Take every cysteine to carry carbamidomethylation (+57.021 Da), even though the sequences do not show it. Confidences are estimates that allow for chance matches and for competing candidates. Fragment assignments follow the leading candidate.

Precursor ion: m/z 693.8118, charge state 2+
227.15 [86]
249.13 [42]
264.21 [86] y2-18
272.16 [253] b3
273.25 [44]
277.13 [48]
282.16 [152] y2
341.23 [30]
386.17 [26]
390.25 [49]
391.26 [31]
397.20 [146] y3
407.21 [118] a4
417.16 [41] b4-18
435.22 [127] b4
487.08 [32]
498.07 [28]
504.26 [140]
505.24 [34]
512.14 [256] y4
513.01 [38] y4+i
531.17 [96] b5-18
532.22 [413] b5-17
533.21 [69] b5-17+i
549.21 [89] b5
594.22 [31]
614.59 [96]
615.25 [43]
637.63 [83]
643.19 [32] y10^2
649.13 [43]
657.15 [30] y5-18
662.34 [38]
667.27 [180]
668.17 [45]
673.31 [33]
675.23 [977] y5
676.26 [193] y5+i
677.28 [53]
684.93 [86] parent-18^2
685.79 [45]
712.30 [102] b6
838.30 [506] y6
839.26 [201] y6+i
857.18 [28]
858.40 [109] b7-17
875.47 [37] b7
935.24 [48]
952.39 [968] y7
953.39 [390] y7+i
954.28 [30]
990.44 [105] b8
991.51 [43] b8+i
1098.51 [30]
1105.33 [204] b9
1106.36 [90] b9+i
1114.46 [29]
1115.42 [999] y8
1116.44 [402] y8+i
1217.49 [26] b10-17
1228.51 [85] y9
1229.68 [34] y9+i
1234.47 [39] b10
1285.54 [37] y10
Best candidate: TGLYNYYDDEK(+6) - 99%
Molecular formula: C56[13C]6H85N13O23
Precursor error: +0.6 ppm
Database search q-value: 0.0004
Protein match: Serpin H1 (Serpinh1, P19324)
Residues: 239-249
Neutral mass: 1385.609 Da
Stretches of unproven order: none

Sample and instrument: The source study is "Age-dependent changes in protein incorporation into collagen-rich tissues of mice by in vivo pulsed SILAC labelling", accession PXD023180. Material from Mus musculus was analysed. Sample conditions: treatment: pulsed SILAC heavy lysine diet. The proteins had been digested by trypsin. How were the ions fragmented? By CID. MS2 resolution: low (0.5 m/z tolerance).